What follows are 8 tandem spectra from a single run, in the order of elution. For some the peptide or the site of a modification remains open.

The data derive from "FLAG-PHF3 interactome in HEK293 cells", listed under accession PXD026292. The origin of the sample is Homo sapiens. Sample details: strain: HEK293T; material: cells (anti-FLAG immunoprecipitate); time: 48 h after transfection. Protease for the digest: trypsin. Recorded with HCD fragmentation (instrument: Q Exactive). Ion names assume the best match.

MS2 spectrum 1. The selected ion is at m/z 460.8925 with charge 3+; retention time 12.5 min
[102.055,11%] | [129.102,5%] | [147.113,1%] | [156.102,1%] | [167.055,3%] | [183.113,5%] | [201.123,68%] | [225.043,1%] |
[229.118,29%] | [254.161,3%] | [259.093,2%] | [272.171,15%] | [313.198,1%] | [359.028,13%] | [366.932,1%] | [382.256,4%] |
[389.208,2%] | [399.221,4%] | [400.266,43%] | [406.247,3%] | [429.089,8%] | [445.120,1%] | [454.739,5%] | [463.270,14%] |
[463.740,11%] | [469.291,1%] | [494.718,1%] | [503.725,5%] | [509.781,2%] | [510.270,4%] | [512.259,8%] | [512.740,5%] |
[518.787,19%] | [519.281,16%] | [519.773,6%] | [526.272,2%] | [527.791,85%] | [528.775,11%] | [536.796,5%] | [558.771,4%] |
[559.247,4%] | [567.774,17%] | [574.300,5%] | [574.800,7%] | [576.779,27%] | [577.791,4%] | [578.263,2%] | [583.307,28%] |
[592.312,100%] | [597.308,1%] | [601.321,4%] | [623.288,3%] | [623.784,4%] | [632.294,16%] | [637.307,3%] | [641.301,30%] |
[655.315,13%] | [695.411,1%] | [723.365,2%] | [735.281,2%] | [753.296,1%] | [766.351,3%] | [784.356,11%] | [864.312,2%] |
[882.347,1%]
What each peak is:
102.055	imm E
129.102	y1-H2O
147.113	y1
201.123	a2
229.118	b2
254.161	internal-PR
259.093	internal-EE
313.198	y5-H3PO4(2+)
382.256	y3-H2O
400.266	y3
406.247	y7-H3PO4(2+)
463.270	y8-H3PO4(2+)
469.291	y4-H3PO4
512.259	y8(2+)
527.791	y9-H3PO4(2+)
567.774	y9-H2O(2+)
576.779	y9(2+)
592.312	y10-H3PO4(2+)
632.294	y10-H2O(2+)
641.301	y10(2+)
723.365	y5
Call: VEENSVRS(ph)PRK (95%)

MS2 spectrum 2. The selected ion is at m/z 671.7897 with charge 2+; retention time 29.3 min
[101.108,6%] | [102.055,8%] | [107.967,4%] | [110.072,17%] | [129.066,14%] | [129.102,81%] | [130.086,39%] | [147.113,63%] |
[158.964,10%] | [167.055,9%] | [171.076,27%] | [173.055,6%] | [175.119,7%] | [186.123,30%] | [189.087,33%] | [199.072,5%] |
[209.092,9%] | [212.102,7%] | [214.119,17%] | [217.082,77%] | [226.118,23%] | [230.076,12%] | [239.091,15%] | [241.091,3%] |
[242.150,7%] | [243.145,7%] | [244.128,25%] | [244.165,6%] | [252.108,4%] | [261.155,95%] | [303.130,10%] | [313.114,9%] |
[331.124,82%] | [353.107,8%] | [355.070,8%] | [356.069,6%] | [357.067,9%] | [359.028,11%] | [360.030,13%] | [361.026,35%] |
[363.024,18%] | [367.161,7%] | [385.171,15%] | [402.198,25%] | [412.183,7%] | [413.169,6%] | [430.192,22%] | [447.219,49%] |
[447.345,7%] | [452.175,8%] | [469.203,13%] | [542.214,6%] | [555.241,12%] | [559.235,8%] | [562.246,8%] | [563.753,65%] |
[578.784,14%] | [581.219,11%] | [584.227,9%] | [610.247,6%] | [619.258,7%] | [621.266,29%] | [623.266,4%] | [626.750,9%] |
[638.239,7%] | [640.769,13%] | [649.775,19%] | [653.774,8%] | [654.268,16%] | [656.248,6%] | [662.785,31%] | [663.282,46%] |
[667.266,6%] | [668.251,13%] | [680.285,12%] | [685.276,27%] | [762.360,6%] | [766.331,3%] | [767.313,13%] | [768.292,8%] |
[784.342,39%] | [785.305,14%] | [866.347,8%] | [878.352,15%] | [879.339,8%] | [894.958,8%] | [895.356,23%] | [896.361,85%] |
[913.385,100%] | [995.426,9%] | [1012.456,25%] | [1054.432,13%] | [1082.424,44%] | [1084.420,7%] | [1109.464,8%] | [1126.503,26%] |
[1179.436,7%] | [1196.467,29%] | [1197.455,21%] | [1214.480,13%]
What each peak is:
101.108	imm K
102.055	imm E
129.102	y1-H2O
130.086	y1-NH3
147.113	y1
173.055	internal-DG
186.123	internal-NV-CO
189.087	a2
199.072	b2-H2O
214.119	internal-NV
217.082	b2
230.076	internal-DN
243.145	y2-H2O
244.128	y2-NH3
261.155	y2
303.130	a3
313.114	b3-H2O
331.124	b3
402.198	a4
412.183	b4-H2O
413.169	b4-NH3
430.192	b4
447.219	y4
555.241	y10-NH3(2+)
562.246	y5
563.753	y10(2+)
581.219	b5
621.266	y11(2+)
662.785	precursor-H2O(2+)
663.282	precursor-H2O(2+)+i
680.285	b6
762.360	y7
878.352	b8-H2O
879.339	b8-NH3
896.361	b8
913.385	y8
995.426	y9-NH3
1012.456	y9
1054.432	a10
1082.424	b10
1109.464	y10-NH3
1126.503	y10
1179.436	b11-NH3
1196.467	b11
Call: TDNVEVTDGENK + a sodium ion in place of a proton (+21.982 Da) (site open) (90%)

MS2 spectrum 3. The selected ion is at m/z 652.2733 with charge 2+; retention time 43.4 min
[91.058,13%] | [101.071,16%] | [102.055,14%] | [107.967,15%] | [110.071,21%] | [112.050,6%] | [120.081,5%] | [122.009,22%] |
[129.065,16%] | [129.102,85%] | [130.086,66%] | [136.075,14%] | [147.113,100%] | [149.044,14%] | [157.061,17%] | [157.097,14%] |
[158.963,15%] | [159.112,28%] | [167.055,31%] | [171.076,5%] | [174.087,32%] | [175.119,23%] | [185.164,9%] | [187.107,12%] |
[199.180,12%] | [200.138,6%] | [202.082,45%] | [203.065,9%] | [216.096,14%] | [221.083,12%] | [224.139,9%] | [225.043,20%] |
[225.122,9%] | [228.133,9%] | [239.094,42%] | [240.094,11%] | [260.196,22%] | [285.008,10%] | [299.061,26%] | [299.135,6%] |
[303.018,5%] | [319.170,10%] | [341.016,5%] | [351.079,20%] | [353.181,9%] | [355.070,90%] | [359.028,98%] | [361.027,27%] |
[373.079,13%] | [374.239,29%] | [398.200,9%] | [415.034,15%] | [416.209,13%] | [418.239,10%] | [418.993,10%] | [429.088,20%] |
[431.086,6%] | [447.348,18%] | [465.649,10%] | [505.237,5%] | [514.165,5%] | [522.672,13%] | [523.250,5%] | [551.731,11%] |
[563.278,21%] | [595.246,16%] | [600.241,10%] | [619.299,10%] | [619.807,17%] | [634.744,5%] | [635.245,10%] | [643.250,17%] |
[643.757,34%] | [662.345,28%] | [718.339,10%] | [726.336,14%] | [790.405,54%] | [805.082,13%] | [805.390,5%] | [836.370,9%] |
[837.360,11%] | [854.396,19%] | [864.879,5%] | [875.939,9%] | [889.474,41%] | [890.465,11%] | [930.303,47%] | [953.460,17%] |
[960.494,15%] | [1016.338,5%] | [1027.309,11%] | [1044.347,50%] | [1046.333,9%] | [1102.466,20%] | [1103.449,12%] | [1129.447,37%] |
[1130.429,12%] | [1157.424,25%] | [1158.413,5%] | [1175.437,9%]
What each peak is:
101.071	imm Q
129.102	y1-H2O
130.086	y1-NH3
147.113	y1
174.087	a2
202.082	b2
260.196	y2
351.079	b3
374.239	y3
551.731	y9(2+)
595.246	y10(2+)
643.757	precursor-NH3(2+)
726.336	y6
837.360	y7-NH3
854.396	y7
930.303	b8
953.460	y8
1027.309	b9-NH3
1044.347	b9
1102.466	y9
1157.424	b10
Call: NSC(mmts)VQQSDNLK with a sodium ion in place of a proton (+21.982 Da); the site is not settled (90%)

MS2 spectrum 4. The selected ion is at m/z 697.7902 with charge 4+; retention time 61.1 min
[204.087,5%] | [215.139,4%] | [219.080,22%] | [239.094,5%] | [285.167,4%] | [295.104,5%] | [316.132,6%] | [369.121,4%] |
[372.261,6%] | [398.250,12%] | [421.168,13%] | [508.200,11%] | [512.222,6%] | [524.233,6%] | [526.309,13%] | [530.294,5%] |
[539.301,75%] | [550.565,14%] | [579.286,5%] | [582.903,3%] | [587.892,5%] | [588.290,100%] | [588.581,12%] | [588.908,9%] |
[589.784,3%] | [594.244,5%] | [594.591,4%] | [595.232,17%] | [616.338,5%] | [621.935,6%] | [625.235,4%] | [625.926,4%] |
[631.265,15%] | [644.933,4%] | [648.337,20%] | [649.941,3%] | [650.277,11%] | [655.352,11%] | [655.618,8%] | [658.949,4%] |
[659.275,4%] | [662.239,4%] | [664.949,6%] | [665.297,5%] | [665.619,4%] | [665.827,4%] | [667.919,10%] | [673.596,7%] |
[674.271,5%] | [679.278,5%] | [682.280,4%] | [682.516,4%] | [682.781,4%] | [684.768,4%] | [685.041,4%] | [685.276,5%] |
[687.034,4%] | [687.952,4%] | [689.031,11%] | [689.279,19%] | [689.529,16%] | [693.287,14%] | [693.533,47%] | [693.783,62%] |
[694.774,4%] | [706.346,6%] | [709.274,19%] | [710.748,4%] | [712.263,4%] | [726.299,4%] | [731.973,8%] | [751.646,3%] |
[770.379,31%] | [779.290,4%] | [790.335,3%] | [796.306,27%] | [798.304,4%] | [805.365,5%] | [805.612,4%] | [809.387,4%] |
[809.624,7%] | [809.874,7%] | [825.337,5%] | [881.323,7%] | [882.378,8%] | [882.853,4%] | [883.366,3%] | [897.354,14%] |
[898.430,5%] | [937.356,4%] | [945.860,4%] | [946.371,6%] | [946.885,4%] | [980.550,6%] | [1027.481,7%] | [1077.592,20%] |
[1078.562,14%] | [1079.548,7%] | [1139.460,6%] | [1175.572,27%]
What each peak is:
285.167	b2
398.250	b3
421.168	y3
508.200	y4
526.309	b4
595.232	y5
655.352	b5
693.287	precursor-H2O(4+)
693.533	precursor-NH3(4+)
693.783	precursor-NH3(4+)+i
709.274	y6
710.748	y12(2+)
770.379	b6
796.306	y7
882.378	b14(2+)
897.354	y8
898.430	b7
945.860	y16(2+)
1027.481	b8
1139.460	y10
Call: RQLQEDQENNLQDNQTSNSSPC(mmts)R with a potassium ion in place of a proton (+37.956 Da) (unlocalised) (90%)

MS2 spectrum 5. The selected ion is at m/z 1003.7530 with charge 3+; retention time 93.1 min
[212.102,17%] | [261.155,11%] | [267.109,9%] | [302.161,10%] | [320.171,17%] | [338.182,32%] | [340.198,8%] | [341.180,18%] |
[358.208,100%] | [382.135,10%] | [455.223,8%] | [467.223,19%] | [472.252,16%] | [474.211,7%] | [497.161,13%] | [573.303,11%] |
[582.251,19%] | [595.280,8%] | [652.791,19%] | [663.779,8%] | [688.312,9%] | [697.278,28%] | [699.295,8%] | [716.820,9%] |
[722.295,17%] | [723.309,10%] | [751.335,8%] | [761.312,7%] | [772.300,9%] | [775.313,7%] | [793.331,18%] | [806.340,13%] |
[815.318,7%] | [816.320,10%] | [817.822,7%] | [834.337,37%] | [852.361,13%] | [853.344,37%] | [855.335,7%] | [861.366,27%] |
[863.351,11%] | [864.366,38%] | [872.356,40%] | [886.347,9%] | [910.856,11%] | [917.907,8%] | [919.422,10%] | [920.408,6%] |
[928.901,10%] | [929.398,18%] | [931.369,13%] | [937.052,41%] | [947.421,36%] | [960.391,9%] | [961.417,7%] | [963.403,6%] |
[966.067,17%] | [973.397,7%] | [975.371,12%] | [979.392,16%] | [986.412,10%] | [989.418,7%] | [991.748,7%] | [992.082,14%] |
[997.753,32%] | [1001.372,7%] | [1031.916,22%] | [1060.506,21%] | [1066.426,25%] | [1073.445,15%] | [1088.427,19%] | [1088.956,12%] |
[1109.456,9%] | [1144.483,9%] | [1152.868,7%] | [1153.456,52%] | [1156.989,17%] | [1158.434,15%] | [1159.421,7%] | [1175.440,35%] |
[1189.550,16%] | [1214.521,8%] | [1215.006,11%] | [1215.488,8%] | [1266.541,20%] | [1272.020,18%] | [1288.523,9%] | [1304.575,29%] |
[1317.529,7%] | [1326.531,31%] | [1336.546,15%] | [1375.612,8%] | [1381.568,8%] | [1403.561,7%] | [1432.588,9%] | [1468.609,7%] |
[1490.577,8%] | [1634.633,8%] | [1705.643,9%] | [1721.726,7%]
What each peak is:
212.102	internal-NP
261.155	y2
267.109	internal-HE
320.171	b3-H2O
338.182	b3
340.198	y3-H2O
341.180	y3-NH3
358.208	y3
382.135	internal-HED
455.223	y4-NH3
467.223	b4
472.252	y4
474.211	b8(2+)
497.161	internal-HEDD
573.303	y5
582.251	b5
595.280	b10(2+)
652.791	b11(2+)
688.312	b12(2+)
697.278	b6
716.820	b13(2+)
722.295	y6
751.335	b14-H2O(2+)
775.313	y7-H2O
793.331	y7
806.340	a7
816.320	b7-H2O
817.822	y16(2+)
834.337	b7
852.361	b16-H2O(2+)
853.344	y17(2+)
861.366	b16(2+)
864.366	y8
910.856	y18(2+)
917.907	b17(2+)
919.422	a8
929.398	b8-H2O
937.052	y26(3+)
947.421	b8
961.417	b18(2+)
975.371	y19(2+)
997.753	precursor-H2O(3+)
1001.372	y9
1031.916	y20(2+)
1060.506	b9
1073.445	b20(2+)
1144.483	b22(2+)
1156.989	y22(2+)
1175.440	y11
1189.550	b10
1272.020	y24(2+)
1288.523	y12
1304.575	b11
1317.529	b25-H2O(2+)
1326.531	b25(2+)
1336.546	y25(2+)
1375.612	b12
1403.561	y13
1490.577	y14
1634.633	y16
1721.726	b16
Call: LSHEDDHILEDAGSSDISSDAAC(mmts)TNPNK and a sodium ion in place of a proton (+21.982 Da), position not fixed by the fragments (90%)

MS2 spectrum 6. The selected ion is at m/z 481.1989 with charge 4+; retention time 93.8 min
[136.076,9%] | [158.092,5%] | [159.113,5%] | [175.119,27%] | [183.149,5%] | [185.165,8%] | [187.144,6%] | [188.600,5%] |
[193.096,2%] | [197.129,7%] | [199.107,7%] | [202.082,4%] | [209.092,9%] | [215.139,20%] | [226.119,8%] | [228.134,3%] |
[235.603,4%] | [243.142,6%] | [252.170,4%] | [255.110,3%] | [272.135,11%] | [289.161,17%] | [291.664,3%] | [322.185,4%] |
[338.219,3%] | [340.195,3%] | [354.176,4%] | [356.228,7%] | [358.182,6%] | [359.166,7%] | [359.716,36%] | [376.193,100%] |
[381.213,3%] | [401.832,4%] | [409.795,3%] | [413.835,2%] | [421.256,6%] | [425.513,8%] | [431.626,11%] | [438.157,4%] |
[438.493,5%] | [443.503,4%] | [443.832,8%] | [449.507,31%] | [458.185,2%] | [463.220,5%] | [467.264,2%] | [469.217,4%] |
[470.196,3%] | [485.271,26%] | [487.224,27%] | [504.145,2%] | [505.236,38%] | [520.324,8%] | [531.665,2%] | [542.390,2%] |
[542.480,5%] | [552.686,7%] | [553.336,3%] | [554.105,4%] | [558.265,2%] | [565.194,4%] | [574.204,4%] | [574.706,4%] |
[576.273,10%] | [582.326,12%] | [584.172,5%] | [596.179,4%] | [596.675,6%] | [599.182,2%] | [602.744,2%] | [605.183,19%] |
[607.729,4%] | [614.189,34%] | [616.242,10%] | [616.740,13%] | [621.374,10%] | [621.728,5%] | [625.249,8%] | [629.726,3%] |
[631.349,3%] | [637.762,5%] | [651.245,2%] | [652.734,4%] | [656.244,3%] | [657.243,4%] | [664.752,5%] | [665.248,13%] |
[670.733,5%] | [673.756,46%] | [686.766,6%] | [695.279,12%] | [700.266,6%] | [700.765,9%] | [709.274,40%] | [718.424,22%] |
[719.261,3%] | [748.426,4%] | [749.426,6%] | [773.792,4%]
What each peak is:
136.076	imm Y
158.092	y1-NH3
175.119	y1
188.600	y3(2+)
202.082	internal-SN
226.119	b2-NH3
243.142	b2
272.135	y2-NH3
289.161	y2
291.664	b5(2+)
338.219	b3-H2O
356.228	b3
358.182	y3-H2O
359.166	y3-NH3
376.193	y3
467.264	b4-H2O
485.271	b4
487.224	y4-H2O
504.145	y8(2+)
505.236	y4
558.265	y5-H2O
576.273	y5
582.326	b5
605.183	y10-H2O(2+)
607.729	b10-NH3(2+)
614.189	y10(2+)
616.242	b10(2+)
616.740	b10(2+)+i
664.752	b11-H2O(2+)
665.248	b11-NH3(2+)
670.733	y11(2+)
673.756	b11(2+)
700.266	b12-H2O(2+)
700.765	b12-NH3(2+)
709.274	b12(2+)
719.261	y12(2+)
773.792	b13(2+)
Call: NKIEPLGYC(mmts)EDAESNR, carrying a calcium ion in place of two protons (+37.947 Da) at an undetermined site (90%)

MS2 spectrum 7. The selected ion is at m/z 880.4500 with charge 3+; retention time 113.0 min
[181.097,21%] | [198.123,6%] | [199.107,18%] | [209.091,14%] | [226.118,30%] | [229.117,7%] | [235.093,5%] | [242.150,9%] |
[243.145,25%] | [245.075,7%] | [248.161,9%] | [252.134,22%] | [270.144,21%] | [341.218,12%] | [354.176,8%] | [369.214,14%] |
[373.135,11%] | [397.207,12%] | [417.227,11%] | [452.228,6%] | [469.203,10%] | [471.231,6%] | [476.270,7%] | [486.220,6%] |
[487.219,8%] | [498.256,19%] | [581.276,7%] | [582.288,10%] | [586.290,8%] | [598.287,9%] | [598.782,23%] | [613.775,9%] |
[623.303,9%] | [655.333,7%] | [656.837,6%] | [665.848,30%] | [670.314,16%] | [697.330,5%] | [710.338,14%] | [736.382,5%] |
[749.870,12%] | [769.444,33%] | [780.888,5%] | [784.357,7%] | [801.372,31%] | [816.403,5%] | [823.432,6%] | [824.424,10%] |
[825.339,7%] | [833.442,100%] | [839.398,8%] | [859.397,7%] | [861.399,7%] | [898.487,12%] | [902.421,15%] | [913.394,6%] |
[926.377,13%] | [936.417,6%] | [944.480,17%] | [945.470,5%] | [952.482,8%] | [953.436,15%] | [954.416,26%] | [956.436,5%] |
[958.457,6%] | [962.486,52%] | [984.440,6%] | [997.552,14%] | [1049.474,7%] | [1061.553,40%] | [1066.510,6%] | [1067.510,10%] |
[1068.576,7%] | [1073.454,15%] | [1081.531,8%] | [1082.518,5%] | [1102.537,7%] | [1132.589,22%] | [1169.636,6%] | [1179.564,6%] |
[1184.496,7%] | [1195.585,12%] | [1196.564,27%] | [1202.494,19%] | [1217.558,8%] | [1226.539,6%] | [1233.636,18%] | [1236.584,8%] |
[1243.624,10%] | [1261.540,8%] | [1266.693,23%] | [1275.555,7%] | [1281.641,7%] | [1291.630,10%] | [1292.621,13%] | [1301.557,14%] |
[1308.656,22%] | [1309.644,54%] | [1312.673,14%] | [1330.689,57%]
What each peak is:
181.097	internal-PT-H2O
199.107	internal-PT
226.118	b2-NH3
229.117	internal-N(deam)L
242.150	internal-LQ
243.145	b2
245.075	internal-ED
248.161	y2
252.134	internal-PTA-H2O
270.144	internal-PTA
354.176	internal-PQQ
369.214	internal-PTAV
373.135	internal-QED
397.207	internal-AVEP
417.227	y7(2+)
469.203	internal-PQQN(deam)
476.270	y4
486.220	internal-N(deam)LQE
487.219	internal-EPLM(ox)
498.256	internal-PTAVE
582.288	internal-PQQN(deam)L
586.290	internal-PLM(ox)EV
598.782	b10(2+)
623.303	y5
656.837	y12-H2O(2+)
665.848	y12(2+)
736.382	y6
769.444	y7-CH4SO
780.888	b14-H2O(2+)
824.424	b7
833.442	y7
898.487	y8-CH4SO
944.480	y8-H2O
945.470	y8-NH3
952.482	b8
962.486	y8
997.552	y9-CH4SO
1061.553	y9
1081.531	b9
1082.518	b19(2+)
1132.589	y10
1169.636	y11-CH4SO
1196.564	b10
1233.636	y11
1266.693	y12-CH4SO
1281.641	a11
1291.630	b11-H2O
1292.621	b11-NH3
1309.644	b11
1312.673	y12-H2O
1330.689	y12
Call: NKPQQN(deam)LQEDLPTAVEPLM(ox)EVTK (60%); NKPQQ(deam)NLQEDLPTAVEPLM(ox)EVTK (15%); NKPQ(deam)QNLQEDLPTAVEPLM(ox)EVTK (10%); NKPQQNLQ(deam)EDLPTAVEPLM(ox)EVTK (5%)

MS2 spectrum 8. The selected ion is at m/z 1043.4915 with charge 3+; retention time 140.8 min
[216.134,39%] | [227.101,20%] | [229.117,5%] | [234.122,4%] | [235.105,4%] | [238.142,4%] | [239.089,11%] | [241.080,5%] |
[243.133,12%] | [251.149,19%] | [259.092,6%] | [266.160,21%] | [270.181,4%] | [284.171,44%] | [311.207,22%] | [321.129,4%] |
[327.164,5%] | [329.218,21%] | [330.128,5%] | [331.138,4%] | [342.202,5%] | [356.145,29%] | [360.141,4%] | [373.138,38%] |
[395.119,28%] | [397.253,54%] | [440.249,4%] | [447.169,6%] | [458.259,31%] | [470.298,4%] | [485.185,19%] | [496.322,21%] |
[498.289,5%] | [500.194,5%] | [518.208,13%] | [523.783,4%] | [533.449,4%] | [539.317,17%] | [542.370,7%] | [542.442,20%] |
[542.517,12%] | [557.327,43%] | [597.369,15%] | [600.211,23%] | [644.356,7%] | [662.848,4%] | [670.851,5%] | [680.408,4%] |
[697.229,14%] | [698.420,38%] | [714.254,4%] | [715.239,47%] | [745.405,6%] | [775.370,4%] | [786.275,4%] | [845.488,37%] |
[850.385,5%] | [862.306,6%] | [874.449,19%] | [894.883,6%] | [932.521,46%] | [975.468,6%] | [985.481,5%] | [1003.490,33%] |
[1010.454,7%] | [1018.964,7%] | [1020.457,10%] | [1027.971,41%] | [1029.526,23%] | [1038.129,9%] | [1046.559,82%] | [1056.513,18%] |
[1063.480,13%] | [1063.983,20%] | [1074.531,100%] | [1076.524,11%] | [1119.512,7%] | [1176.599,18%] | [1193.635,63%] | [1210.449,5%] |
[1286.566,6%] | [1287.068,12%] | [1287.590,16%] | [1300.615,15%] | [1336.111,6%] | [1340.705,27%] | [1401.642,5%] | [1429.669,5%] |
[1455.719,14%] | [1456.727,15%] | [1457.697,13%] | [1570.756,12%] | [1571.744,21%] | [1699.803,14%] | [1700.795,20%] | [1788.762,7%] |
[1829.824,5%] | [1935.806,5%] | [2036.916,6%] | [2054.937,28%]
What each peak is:
216.134	b2
227.101	internal-PE
229.117	internal-EV
235.105	internal-SF
241.080	internal-EE-H2O
243.133	internal-IE
251.149	internal-LH
259.092	internal-EE
266.160	y2-H2O
284.171	y2
311.207	b3-H2O
329.218	b3
330.128	internal-EEA
342.202	internal-IEV
356.145	internal-PEE
360.141	internal-TEE
397.253	y3
440.249	b4-H2O
447.169	internal-STEE
458.259	b4
470.298	internal-KIEV
485.185	internal-PEEE
496.322	y4
523.783	y9(2+)
539.317	b5-H2O
557.327	b5
597.369	y5
600.211	internal-PEEEN(deam)
644.356	b6
670.851	y11(2+)
680.408	y6-H2O
698.420	y6
715.239	internal-PEEEN(deam)D
745.405	b7
845.488	y7
874.449	b8
894.883	b16(2+)
932.521	y8
985.481	b9-H2O
1003.490	b9
1018.964	y17-H2O(2+)
1027.971	y17(2+)
1029.526	y9-NH3
1046.559	y9
1056.513	b10-H2O
1063.480	y18(2+)
1063.983	y18(2+)+i
1074.531	b10
1176.599	y10-NH3
1193.635	y10
1286.566	y22(2+)
1287.068	y22(2+)+i
1300.615	b12
1336.111	y23(2+)
1340.705	y11
1429.669	b13
1455.719	y12
1456.727	y12+i
1570.756	y13
1699.803	y14
1700.795	y14+i
1788.762	b16
1935.806	b17
2036.916	y17-H2O
2054.937	y17
Call: SKIEVSTEEAPEEEN(deam)DFFNSFTTVLHK (98%)